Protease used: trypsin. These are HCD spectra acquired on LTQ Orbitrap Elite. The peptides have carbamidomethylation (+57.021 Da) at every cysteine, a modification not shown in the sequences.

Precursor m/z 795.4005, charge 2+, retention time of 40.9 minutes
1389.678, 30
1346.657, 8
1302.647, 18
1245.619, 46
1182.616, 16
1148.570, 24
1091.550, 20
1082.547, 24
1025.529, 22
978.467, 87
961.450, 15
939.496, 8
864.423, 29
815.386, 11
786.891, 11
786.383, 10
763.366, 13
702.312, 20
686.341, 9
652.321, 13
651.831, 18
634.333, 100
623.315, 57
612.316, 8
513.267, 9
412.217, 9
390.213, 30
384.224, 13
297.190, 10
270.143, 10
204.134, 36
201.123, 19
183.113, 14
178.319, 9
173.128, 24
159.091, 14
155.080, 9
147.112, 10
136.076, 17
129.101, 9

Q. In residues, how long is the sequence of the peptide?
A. A total of 15 residues.

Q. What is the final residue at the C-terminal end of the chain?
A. K = lysine.

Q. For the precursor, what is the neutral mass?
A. 1588.786 Da, i.e. (m/z − 1.00728) × 2.

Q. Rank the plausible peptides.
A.
* VTSGPGINTEPFWGK | 99%

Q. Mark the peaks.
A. y1-18 129.101, y1 147.112, int(GP) 155.080, W immonium 159.091, a2 173.128, b2-18 183.113, b2 201.123, y2 204.134, b3-18 270.143, y3 390.213, y11^2 623.315, y5 634.333, y12^2 651.831, y13-18^2 686.341, precursor-17^2 786.891, y7 864.423, y8 978.467, y9 1091.550, y10 1148.570, y11 1245.619, y12 1302.647, y13 1389.678

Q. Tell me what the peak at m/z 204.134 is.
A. m/z 204.134 = y2; the last 2 residues (GK), charge 1+.